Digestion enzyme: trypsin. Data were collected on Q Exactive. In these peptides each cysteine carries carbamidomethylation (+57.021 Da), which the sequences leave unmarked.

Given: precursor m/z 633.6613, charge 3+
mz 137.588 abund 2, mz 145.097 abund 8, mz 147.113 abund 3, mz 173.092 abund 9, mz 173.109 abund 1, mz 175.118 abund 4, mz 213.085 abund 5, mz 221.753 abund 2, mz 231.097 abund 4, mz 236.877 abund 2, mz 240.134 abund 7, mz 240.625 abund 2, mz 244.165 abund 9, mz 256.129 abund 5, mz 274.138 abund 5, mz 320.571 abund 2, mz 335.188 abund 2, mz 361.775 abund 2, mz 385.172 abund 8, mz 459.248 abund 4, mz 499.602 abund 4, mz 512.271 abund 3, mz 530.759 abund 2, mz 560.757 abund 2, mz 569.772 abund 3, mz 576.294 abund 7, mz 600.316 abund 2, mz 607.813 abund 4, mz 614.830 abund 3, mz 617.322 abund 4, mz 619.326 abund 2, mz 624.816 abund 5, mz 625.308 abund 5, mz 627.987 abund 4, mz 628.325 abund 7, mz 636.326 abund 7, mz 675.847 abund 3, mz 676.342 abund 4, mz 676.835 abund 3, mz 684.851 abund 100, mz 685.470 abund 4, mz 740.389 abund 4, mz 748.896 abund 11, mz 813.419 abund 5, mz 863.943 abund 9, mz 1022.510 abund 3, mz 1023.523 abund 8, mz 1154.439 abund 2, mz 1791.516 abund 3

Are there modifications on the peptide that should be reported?
Nope.

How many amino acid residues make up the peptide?
19 residues in total.

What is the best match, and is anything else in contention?
TATEKPGPAEAARQASASR [99%]

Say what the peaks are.
a2 (145.097); b2 (173.092); y1 (175.118); int TE-H2O (213.085); int TE (231.097); b3-H2O (256.129); b3 (274.138); b4-H2O (385.172); y9(2+) (459.248); y17(3+) (576.294); y12(2+) (607.813); p-NH3(3+) (627.987); b6 (628.325); y13(2+) (636.326); y14-H2O(2+) (675.847); y14-NH3(2+) (676.342); y14(2+) (684.851); b15(2+) (740.389); y15(2+) (748.896); y16(2+) (813.419); y17(2+) (863.943)